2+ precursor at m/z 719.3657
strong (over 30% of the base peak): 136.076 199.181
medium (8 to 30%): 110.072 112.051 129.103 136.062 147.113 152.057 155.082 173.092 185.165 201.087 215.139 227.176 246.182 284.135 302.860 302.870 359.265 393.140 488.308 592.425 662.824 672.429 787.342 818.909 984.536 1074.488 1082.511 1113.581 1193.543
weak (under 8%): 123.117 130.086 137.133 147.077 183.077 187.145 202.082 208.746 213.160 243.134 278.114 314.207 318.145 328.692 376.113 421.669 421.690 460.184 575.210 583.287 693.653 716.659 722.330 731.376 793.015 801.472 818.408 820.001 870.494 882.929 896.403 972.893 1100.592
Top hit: ILENS(+79.97)EALELVK, near certain
Mods: phosphorylation on S5; Chemical formula: C60H105N14O24P; Mass error: +0.3 ppm; Bonds covered: 9 of 11; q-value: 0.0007; Neutral mass: 1436.717 Da
Assigned peaks:
mz,ion
129.103,y1-H2O
130.086,y1-NH3
147.113,y1
199.181,a2
227.176,b2
246.182,y2
359.265,y3
488.308,y4
662.824,y11 2+
672.429,y6
801.472,y7
870.494,y8-H3PO4
984.536,y9-H3PO4
1082.511,y9
1113.581,y10-H3PO4
1193.543,y10-H2O

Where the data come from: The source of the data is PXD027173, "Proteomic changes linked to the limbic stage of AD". The sample analysed here came from Homo sapiens. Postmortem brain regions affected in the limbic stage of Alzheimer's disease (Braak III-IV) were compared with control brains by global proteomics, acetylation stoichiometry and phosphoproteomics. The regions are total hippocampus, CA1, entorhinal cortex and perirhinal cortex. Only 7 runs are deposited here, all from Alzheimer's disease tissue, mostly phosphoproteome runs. Sample conditions: material: brain tissue, entorhinal cortex; clinical group: Alzheimer's disease (Braak stage III-IV); extract: Fe(III)-IMAC phosphopeptide enrichment. The peptides result from digestion with trypsin. Fragmentation by HCD; spectra measured on Q Exactive HF.